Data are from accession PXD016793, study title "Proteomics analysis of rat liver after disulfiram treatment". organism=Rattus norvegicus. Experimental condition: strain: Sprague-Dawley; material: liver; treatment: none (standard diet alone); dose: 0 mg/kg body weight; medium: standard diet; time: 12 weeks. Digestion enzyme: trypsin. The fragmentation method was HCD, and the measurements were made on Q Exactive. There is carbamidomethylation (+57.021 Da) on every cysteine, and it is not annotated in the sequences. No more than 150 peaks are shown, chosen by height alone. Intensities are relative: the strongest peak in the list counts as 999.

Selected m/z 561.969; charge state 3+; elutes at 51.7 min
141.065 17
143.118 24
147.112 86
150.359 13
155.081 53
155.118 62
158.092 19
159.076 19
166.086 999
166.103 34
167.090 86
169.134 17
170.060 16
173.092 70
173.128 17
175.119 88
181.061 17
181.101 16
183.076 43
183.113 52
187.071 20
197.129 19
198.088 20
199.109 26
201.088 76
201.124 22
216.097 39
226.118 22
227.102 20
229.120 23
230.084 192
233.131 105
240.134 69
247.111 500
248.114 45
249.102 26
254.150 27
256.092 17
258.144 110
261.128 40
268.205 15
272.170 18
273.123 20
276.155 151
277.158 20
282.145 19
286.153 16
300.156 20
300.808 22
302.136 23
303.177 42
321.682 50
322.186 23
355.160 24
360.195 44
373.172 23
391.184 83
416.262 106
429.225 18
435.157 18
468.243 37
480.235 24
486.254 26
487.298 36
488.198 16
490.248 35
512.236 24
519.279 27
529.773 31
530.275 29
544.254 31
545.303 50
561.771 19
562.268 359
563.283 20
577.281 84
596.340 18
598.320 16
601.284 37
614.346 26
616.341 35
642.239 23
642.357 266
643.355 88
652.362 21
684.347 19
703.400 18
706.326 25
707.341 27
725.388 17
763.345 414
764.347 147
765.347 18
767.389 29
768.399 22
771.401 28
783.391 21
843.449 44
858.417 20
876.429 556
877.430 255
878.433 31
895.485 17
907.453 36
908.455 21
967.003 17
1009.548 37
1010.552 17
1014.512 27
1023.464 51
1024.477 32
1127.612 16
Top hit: EAVEKLDKEPEIQR
Assignment confidence: 0.99
Alternatives: none
PTMs: none
Chemical formula: C72H122N20O26
Explained intensity: 15%
Protein: Peroxisomal acyl-coenzyme A oxidase 2 (Acox2, P97562)
Position in protein: 557-570
Residues whose order the peaks leave open: E1-A2, E4-K5, D7-K8
Annotated peaks:
642.36	y5
416.26	y3
175.12	y1
643.36	y5 13C
201.09	b2
173.09	a2
321.68	y5^2
545.30	y4
183.08	b2-18
303.18	y2
767.39	b7-18
771.40	y6
1014.51	y8
322.19	y5^2 13C
652.36	b6-18
300.16	b3
158.09	y1-17
282.15	b3-18
895.49	b8-18
1127.61	y9
286.15	y2-17
Further peaks fit a co-eluting peptide: VM(ox)IGESVDEK (2+), giving y1 147.11, b2 247.11, y2 276.16, b3 360.20, y3 391.18, y4 490.25, y5 577.28, y6 706.33, y7 763.35, y8 876.43, y9 1023.46